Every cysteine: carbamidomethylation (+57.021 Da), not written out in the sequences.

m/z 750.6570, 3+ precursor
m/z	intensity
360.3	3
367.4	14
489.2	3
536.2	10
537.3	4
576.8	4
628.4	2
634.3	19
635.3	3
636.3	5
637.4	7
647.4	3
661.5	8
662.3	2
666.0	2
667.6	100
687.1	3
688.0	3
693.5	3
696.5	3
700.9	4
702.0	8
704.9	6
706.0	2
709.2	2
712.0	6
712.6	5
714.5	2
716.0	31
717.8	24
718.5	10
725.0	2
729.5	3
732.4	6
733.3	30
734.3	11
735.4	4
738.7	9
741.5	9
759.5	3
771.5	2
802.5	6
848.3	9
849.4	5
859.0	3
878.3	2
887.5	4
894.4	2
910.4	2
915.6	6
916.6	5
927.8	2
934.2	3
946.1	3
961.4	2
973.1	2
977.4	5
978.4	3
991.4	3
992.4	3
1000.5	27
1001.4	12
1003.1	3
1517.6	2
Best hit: YSPEGLSHDSAEEDPFENAR
How sure: near certain
Chemical formula: C95H136N26O38 | Theoretical neutral mass: 2248.9509 Da | Precursor mass error: -0.8 ppm | Explained intensity: 50% | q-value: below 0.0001 | Observed mass: 2248.949 Da
Peak assignments:
mz,ion
360.3,y(3)
367.4,y(6) 2+
636.3,y(5)
637.4,b(12) 2+
647.4,b(6)
661.5,y(18)-H2O 3+
667.6,y(18) 3+
702.0,b(13) 2+
733.3,y(6)
802.5,y(14) 2+
848.3,y(7)
849.4,y(7) iso1
859.0,y(15) 2+
887.5,y(16) 2+
946.1,b(17) 2+
977.4,y(8)
978.4,y(8) iso1
1000.5,y(18) 2+
1003.1,b(18) 2+
1517.6,b(14)

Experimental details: Sample species: Magallana gigas. Conditions of this sample: material: gill mitochondria; extract: phosphoprotein-enriched mitochondrial proteins. Proteins were digested with trypsin. Fragment m/z values are accurate only to about 0.5.